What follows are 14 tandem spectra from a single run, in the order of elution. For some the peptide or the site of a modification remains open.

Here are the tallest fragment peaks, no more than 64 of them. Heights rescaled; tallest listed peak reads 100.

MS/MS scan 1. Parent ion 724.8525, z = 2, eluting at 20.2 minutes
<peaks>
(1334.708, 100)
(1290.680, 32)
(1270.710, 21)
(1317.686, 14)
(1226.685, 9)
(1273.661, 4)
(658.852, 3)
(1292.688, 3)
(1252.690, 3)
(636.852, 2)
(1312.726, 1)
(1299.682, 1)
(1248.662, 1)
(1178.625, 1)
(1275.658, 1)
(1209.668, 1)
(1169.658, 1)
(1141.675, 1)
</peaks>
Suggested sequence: unknown

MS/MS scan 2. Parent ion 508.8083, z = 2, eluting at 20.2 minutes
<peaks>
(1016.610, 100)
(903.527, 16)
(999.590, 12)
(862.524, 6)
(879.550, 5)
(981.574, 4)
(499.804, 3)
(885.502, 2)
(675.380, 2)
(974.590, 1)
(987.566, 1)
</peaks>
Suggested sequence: HPQRRPLL
Confidence: 0.90
Modifications: none; Precursor error: -1.9 ppm; Intensity explained: 78%; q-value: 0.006; Protein match: CAAX prenyl protease 2 (RCE1, Q9Y256)
Peak annotations: 499.804 (precursor-H2O++) | 675.380 (b5) | 862.524 (y7-NH3) | 879.550 (y7) | 885.502 (b7) | 1016.610 (precursor)

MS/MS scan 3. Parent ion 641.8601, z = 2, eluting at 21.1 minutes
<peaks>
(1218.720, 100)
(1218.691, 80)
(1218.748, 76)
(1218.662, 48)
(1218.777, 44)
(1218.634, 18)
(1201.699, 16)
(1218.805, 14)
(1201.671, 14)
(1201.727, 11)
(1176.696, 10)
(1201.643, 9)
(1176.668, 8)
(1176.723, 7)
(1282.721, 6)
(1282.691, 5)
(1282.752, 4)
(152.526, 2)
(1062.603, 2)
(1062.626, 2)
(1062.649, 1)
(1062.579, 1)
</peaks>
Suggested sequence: none found

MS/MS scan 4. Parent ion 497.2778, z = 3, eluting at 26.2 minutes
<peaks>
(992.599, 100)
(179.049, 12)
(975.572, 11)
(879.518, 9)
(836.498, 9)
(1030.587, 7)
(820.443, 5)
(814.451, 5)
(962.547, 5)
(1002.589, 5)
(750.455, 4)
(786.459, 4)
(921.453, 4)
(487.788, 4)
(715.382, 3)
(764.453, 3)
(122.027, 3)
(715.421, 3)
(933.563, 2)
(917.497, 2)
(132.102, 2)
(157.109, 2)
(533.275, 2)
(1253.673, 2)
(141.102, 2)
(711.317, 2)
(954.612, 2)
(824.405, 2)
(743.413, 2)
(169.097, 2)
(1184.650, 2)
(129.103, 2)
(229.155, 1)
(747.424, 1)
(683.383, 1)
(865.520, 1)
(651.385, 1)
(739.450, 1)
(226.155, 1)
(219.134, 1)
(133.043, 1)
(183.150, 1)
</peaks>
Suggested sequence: KPRSVDHPLPGSSL
Confidence: 0.90
Modifications: none; Precursor error: +4.5 ppm; Intensity explained: 12%; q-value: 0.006; Protein match: Phosphatidylinositol-3,5-bisphosphate 3-phosphatase MTMR14 (MTMR14, Q8NCE2)
Peak annotations: 132.102 (y1) | 219.134 (y2) | 226.155 (b2) | 683.383 (b6) | 820.443 (b7) | 917.497 (b8) | 1002.589 (a9) | 1030.587 (b9) | 1184.650 (b11) | 1253.673 (b12-H2O)

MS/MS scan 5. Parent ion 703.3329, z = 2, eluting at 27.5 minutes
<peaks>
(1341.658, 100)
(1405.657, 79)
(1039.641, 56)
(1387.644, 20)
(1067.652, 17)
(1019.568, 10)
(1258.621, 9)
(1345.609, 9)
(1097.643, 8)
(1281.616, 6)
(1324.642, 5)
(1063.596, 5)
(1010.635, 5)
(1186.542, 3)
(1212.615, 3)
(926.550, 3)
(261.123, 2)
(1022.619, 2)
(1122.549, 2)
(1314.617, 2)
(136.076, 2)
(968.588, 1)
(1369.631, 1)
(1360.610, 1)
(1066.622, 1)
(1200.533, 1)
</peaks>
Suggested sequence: not identified

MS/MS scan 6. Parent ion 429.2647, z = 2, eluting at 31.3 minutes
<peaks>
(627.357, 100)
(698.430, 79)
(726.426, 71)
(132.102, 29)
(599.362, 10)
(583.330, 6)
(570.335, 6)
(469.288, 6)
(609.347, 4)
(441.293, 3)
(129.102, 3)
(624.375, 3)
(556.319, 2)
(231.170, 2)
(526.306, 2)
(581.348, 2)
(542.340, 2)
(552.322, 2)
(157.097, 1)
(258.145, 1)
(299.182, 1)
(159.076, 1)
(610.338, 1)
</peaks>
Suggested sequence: AARAVTGVL
Confidence: 0.95
Modifications: none; Precursor error: +2.1 ppm; Intensity explained: 95%; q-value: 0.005; Protein match: ATP-binding cassette sub-family F member 2 (ABCF2, Q9UG63)
Peak annotations: 129.102 (internal GV-CO) | 132.102 (y1) | 157.097 (internal GV) | 159.076 (internal TG) | 231.170 (y2) | 258.145 (internal VTG) | 299.182 (b3) | 441.293 (a5) | 469.288 (b5) | 542.340 (a6) | 552.322 (b6-H2O) | 570.335 (b6) | 599.362 (a7) | 609.347 (b7-H2O) | 627.357 (b7) | 698.430 (a8) | 726.426 (b8)

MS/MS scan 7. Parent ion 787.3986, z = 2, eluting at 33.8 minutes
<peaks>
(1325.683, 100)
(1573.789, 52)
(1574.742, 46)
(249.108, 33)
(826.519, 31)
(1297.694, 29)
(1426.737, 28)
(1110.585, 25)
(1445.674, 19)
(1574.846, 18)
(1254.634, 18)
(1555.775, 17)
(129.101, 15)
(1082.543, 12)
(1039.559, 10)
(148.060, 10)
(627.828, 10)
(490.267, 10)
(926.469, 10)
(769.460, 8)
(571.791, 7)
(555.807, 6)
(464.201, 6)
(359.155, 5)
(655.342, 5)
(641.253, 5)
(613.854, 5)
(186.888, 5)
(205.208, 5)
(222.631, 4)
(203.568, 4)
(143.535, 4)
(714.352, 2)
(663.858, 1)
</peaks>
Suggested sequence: KSIYRYDLASGATE
Confidence: 0.98
Modifications: none; Precursor error: +2.7 ppm; Intensity explained: 64%; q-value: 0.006; Protein match: Sortilin-related receptor (SORL1, Q92673)
Peak annotations: 148.060 (y1) | 249.108 (y2) | 359.155 (y4-H2O) | 464.201 (y5) | 555.807 (b9++) | 627.828 (b11++) | 714.352 (y13-H2O++) | 926.469 (b7) | 1039.559 (b8) | 1110.585 (b9) | 1254.634 (b11) | 1297.694 (a12) | 1325.683 (b12) | 1426.737 (b13) | 1445.674 (y13) | 1573.789 (precursor)

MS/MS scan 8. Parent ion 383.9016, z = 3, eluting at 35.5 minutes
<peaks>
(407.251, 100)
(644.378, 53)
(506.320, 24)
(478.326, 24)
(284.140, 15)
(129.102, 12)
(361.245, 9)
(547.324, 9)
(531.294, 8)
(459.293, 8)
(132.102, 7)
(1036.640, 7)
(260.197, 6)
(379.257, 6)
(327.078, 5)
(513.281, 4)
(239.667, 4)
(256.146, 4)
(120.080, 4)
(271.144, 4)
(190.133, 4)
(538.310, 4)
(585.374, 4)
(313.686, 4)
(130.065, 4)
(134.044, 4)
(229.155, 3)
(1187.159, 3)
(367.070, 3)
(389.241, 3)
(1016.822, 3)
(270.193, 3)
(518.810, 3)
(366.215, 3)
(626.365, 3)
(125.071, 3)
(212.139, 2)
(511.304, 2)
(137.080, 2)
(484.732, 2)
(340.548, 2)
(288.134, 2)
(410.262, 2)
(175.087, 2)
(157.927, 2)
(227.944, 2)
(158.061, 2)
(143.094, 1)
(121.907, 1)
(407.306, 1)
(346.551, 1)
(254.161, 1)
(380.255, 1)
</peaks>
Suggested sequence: RIHVPWTKL
Confidence: 0.98
Modifications: none; Precursor error: +1.0 ppm; Intensity explained: 70%; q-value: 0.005; Protein match: Intermembrane lipid transfer protein VPS13B (VPS13B, Q7Z7G8)
Peak annotations: 132.102 (y1) | 256.146 (internal PW-CO) | 260.197 (y2) | 270.193 (b2) | 284.140 (internal PW) | 288.134 (internal WT) | 313.686 (y5-H2O++) | 361.245 (y3) | 379.257 (a3) | 389.241 (b3-H2O) | 407.251 (b3) | 478.326 (a4) | 506.320 (b4) | 513.281 (internal PWTK) | 547.324 (y4) | 626.365 (y5-H2O) | 644.378 (y5)

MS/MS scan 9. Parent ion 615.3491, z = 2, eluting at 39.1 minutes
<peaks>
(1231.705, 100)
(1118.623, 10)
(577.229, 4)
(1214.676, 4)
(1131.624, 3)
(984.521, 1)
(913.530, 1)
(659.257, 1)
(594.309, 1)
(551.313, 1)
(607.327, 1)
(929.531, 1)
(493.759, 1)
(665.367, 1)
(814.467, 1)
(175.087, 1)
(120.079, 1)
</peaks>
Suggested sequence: no peptide assigned

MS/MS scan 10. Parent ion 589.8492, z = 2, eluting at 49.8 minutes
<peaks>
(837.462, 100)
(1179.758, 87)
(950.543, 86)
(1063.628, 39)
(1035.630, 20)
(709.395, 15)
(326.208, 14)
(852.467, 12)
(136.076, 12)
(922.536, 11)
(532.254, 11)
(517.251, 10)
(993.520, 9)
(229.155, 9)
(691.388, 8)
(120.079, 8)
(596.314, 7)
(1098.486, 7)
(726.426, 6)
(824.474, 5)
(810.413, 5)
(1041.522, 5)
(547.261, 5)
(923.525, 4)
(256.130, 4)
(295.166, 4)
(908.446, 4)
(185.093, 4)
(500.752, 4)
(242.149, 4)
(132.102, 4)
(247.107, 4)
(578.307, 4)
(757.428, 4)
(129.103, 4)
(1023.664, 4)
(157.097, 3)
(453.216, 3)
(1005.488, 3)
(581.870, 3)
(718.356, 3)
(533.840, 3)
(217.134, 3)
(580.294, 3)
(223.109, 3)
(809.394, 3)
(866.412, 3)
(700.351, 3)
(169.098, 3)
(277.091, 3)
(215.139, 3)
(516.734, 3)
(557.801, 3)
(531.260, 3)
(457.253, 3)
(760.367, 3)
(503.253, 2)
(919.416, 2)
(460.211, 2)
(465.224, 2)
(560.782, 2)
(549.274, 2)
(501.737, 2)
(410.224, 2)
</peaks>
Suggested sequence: RPASPSLQLLP
Confidence: 0.90
Modifications: none; Precursor error: +1.6 ppm; Intensity explained: 50%; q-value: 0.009; Protein match: RelA-associated inhibitor (PPP1R13L, Q8WUF5)
Peak annotations: 157.097 (internal SP-CO) | 169.098 (internal PA) | 185.093 (internal SP) | 229.155 (y2) | 242.149 (internal LQ) | 256.130 (internal PAS) | 410.224 (b8-H2O++) | 578.307 (b6-H2O) | 596.314 (b6) | 691.388 (b7-H2O) | 709.395 (b7) | 837.462 (b8) | 950.543 (b9) | 1035.630 (a10) | 1063.628 (b10)

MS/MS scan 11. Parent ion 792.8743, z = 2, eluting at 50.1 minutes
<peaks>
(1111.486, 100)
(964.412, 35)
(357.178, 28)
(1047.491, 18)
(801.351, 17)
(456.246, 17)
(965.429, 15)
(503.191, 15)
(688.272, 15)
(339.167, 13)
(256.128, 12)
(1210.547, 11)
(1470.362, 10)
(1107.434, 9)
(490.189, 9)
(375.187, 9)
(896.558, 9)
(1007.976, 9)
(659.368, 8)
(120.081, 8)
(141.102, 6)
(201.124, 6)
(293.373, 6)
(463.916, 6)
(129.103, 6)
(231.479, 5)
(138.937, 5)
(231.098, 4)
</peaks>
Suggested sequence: SSVTVFYLGQHAM(ox)E
Confidence: 0.90
Modifications: oxidation on M13; Precursor error: +3.2 ppm; Intensity explained: 72%; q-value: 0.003; Protein match: Protein-tyrosine sulfotransferase 1 (TPST1, O60507)
Peak annotations: 120.081 (imm(F)) | 201.124 (internal VT) | 231.098 (y2-CH4SO) | 256.128 (b3-H2O) | 357.178 (b4-H2O) | 375.187 (b4) | 456.246 (b5-H2O) | 503.191 (y4) | 688.272 (y6) | 801.351 (y7) | 964.412 (y8) | 1047.491 (y9-CH4SO) | 1111.486 (y9) | 1210.547 (y10)

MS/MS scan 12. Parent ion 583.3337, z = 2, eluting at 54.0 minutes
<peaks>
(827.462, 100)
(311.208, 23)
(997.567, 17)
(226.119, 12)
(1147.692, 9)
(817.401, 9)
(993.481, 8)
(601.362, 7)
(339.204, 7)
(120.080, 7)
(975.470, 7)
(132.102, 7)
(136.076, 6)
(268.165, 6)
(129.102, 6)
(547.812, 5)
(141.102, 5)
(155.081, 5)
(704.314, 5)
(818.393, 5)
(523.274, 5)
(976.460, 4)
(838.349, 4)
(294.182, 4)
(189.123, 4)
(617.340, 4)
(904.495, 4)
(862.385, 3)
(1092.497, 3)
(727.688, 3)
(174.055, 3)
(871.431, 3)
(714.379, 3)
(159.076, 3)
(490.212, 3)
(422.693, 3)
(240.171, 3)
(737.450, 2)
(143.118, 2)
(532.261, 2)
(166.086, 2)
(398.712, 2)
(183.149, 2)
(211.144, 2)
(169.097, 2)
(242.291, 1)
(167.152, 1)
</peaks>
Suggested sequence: APGLPELRAEL
Confidence: 0.95
Modifications: none; Precursor error: +2.2 ppm; Intensity explained: 60%; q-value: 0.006; Protein match: Homeobox protein Nkx-2.5 (NKX2-5, P52952)
Peak annotations: 132.102 (y1) | 141.102 (a2) | 155.081 (internal PG) | 169.097 (b2) | 183.149 (internal LP-CO) | 211.144 (internal LP) | 226.119 (b3) | 268.165 (internal PGL) | 311.208 (a4) | 339.204 (b4) | 547.812 (y10++) | 601.362 (y5) | 827.462 (y7) | 997.567 (y9)

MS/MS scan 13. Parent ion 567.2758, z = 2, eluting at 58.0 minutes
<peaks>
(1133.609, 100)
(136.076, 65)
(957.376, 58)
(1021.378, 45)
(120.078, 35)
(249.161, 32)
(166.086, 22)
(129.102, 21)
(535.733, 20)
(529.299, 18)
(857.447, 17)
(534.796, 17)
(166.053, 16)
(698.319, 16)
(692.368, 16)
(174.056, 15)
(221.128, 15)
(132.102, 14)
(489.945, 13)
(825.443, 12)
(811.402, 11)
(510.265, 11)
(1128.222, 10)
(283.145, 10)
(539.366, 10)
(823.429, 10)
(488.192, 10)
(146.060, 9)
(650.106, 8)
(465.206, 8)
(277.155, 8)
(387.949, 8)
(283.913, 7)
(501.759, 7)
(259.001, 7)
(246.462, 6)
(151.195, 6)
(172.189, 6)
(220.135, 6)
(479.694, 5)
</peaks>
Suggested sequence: unidentified

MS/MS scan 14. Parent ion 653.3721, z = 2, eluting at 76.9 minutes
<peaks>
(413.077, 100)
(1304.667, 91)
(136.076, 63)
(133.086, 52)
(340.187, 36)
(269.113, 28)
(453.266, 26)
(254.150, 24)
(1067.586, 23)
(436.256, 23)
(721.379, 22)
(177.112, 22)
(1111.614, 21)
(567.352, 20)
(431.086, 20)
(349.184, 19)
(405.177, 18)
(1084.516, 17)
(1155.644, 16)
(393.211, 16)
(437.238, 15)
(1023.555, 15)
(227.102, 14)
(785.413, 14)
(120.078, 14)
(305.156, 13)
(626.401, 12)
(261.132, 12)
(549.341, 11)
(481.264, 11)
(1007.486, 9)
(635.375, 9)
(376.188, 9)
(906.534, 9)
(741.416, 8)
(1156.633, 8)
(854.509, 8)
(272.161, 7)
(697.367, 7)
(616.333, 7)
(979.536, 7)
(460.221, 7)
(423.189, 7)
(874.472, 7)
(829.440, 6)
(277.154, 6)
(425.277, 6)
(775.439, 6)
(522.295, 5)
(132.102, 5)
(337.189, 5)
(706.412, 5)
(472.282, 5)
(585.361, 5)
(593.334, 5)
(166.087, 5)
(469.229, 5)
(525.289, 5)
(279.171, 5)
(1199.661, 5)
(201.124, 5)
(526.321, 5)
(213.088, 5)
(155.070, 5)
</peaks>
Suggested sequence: unassigned

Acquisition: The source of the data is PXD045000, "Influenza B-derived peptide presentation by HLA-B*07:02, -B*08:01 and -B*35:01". The sample analysed here came from Homo sapiens. The study identifies influenza B virus peptides presented by HLA-B*07:02, -B*08:01 and -B*35:01, using C1R B-lymphoblastoid cells transfected with each allele, infected with influenza B or left uninfected, and profiling HLA class I immunopeptidomes. This deposit holds the uninfected C1R.B*07:02 and C1R.B*35:01 samples, each split into 9 peptide fraction pools. Sample conditions: strain: C1R.B*07:02; material: B-lymphoblastoid cells; genotype: transfected with HLA-B*07:02; treatment: uninfected; extract: HLA class I peptides immunopurified with W6/32 antibody; fraction: pool 4. Was there a digestion step? No, the peptides were measured without protease treatment. Acquisition instrument: Q Exactive.